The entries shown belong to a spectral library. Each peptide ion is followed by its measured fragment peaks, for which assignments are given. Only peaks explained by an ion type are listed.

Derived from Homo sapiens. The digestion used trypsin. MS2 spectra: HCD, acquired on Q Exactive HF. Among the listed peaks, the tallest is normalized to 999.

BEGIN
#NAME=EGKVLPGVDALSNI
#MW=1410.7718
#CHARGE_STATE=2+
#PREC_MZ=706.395
# mz	INTENSITY	label
132.1021	178	y1+
155.0816	201	internal PG
185.1290	135	internal AL
186.1242	130	internal GK
187.0712	217	b2+
201.1236	130	internal LS
202.0822	655	internal SN
228.1356	119	y2-H2O+
229.1184	401	y2-NH3+
246.1451	489	y2+
254.1499	269	internal PGV
297.1560	226	b3-H2O+
298.1387	129	b3-NH3+
300.1552	162	internal DAL
315.1661	286	b3+
316.1505	114	y3-NH3+
333.1761	278	y3+
369.1770	736	internal PGVD
396.2248	536	b4-H2O+
414.2352	414	b4+
428.2501	311	y4-H2O+
440.2141	353	internal PGVDA
499.3239	241	a5+
509.3082	693	b5-H2O+
527.3193	999	b5+
553.2965	370	internal PGVDAL
762.4520	130	b8-H2O+
780.4594	240	b8+
867.4598	148	y9-H2O+
868.4448	164	y9-NH3+
877.4778	150	b9-H2O+
885.4664	473	y9+
895.4907	237	b9+
948.5130	307	b10-H2O+
966.5250	661	b10+
1079.6099	148	b11+
1148.6313	132	b12-H2O+
END
Match confidence: 0.99

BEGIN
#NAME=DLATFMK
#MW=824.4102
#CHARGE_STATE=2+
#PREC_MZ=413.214
# mz	INTENSITY	label
120.0810	347	imm. F
129.1026	203	y1-H2O+
130.0864	65	y1-NH3+
147.1129	138	y1+
201.1234	999	a2+
211.1082	46	b2-H2O+
229.1187	109	b2+
278.1530	225	y2+
300.1548	49	b3+
425.2211	74	y3+
526.2706	78	y4+
579.2966	49	y5-H2O+
597.3029	228	y5+
END
Match confidence: 0.98

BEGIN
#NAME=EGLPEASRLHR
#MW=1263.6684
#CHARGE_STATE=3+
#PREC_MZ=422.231
# mz	INTENSITY	label
158.0927	102	y1-NH3+
159.0766	127	a2+
169.0609	305	b2-H2O+
175.1191	999	y1+
187.0717	271	b2+
312.1779	53	y2+
322.5140	61	y8+++
370.2206	256	y6++
425.2623	82	y3+
425.7352	66	y7-H2O++
434.7419	378	y7++
474.7556	62	y8-NH3++
483.2673	715	y8++
651.3660	79	y5-NH3+
654.3557	53	internal PEASRL
722.4048	131	y6-NH3+
851.4501	154	y7-NH3+
END
Match confidence: 0.99

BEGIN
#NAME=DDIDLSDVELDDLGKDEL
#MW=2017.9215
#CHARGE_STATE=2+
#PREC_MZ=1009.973
# mz	INTENSITY	label
186.1241	227	internal GK
201.1233	442	internal LS
229.1183	621	internal DI
231.0612	651	b2+
245.0767	162	internal DE
316.1505	344	a3+
344.1446	532	b3+
431.1758	226	a4+
459.1720	999	b4+
504.2655	199	y4+
544.2609	307	y5-NH3+
561.2874	640	y5+
572.2554	282	b5+
659.2891	172	b6+
674.3704	403	y6+
789.4036	244	y7+
904.4268	202	y8+
1146.5494	321	y10+
1360.6559	202	y12+
1447.6843	306	y13+
1675.8048	229	y15+
END
Match confidence: 0.99